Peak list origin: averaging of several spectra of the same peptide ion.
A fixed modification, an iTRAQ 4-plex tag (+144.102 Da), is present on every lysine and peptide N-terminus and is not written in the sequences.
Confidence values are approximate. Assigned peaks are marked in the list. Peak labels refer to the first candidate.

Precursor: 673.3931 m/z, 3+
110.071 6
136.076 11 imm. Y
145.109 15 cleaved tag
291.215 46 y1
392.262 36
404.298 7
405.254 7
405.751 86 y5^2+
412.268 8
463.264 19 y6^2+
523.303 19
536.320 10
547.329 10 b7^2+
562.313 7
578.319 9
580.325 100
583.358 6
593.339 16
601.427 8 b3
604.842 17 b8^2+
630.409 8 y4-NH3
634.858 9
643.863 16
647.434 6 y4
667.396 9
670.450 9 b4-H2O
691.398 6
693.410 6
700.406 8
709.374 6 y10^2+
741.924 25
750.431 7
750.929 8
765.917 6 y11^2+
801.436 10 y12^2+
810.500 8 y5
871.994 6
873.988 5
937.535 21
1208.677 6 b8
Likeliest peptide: KALSYLEDYSLRK
Reliability: 0.99
Next best: nothing close
PTMs: only the fixed ones
Formula: C84[13C]9H152N21[15N]3O25
Share of listed intensity explained: 43%
Organism: Plasmodium falciparum
Order not fixed by the main ion series: S4-E7, S10-R12

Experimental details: Material from Plasmodium falciparum was analysed. Fragmentation mode: HCD.